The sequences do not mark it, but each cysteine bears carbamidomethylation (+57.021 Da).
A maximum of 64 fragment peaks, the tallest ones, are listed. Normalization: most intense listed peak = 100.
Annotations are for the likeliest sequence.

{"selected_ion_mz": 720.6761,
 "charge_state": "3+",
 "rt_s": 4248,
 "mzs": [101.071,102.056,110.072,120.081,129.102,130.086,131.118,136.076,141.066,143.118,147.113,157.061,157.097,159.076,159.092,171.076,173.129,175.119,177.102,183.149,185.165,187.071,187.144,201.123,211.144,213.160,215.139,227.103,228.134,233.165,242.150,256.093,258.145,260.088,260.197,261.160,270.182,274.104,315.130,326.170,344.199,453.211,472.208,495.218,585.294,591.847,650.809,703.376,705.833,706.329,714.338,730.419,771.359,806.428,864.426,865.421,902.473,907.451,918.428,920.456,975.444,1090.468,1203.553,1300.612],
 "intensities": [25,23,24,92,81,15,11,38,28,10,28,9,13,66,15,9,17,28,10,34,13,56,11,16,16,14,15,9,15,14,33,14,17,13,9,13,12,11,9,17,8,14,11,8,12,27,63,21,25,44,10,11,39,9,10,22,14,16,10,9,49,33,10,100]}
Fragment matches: {"immonium Q": 101.071, "immonium E": 102.056, "immonium H": 110.072, "immonium F": 120.081, "GV-CO internal": 129.102, "GV internal": 157.097, "a(2)": 159.076, "y(1)": 175.119, "PL-CO internal": 183.149, "VL-CO internal": 185.165, "b(2)": 187.071, "PL internal": 211.144, "VL internal": 213.160, "LQ internal": 242.150, "b(3)-H2O": 256.093, "TGV internal": 258.145, "GVL internal": 270.182, "b(3)": 274.104, "PLD internal": 326.170, "y(3)": 472.208, "y(4)": 585.294, "y(11)++": 650.809, "y(12)-H2O++": 705.833, "y(12)-NH3++": 706.329, "y(5)": 714.338, "y(6)": 771.359, "y(7)": 918.428, "y(8)": 975.444, "y(9)": 1090.468, "y(10)": 1203.553, "y(11)": 1300.612}
Top candidate: GESSTGVLQPLDGFGELCHR via the M+1 peak (85%); GESSTGVLQ(deam)PLDGFGELCHR (5%)
Either deamidation, or the instrument picked a heavier isotope.
Formula: C91H143N27O32S | Intensity explained: 67% | Backbone bonds with an ion: 12 of 19 | Source protein: Alanine--glyoxylate aminotransferase (AGXT, P21549) | Protein's organism: Homo sapiens | Measured neutral mass: 2159.006 Da (M+1 peak) | Order not shown by the fragments: G1-E2, S4-Q9, C18-H19

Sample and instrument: organism=Homo sapiens. The sample: material: liver tissue; method: LC-MS/MS, Q Exactive HF. The experiment used HCD for fragmentation.